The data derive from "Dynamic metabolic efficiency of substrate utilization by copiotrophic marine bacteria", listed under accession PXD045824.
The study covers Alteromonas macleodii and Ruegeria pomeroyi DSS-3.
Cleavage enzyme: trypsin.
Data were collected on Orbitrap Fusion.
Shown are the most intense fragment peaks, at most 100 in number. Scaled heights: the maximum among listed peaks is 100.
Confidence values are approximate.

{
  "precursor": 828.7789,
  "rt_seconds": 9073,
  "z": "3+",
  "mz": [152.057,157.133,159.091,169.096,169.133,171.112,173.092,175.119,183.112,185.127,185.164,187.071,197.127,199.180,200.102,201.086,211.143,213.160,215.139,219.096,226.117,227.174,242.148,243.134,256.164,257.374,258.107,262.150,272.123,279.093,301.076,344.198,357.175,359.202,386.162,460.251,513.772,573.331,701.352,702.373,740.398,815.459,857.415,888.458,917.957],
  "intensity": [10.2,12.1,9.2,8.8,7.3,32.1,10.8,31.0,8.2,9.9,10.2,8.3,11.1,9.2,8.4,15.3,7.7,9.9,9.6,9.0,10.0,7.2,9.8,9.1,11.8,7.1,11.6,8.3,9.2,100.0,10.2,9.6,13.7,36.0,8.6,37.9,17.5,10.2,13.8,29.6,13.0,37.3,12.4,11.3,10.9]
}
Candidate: VAADPFVIEDVVTAEILELTPSR
Est. probability: 0.90
Modified residues: none; Formula: C112H182N26O37; Theoretical neutral mass: 2483.3159 Da; Bonds covered: 10 of 22; Source protein: YCII-related domain-containing protein (SPO1901, Q5LS68); Residues the ladder does not order: V1-A2, P5-I16
Peak identities: y1 (175.119), y2 (262.150), y3 (359.202), y4 (460.251), y5 (573.331), y6 (702.373), y7 (815.459), b2 (171.112), b3 (242.148), b4 (357.175), internal AAD (258.107), internal PFV (344.198), internal PFVIED (701.352)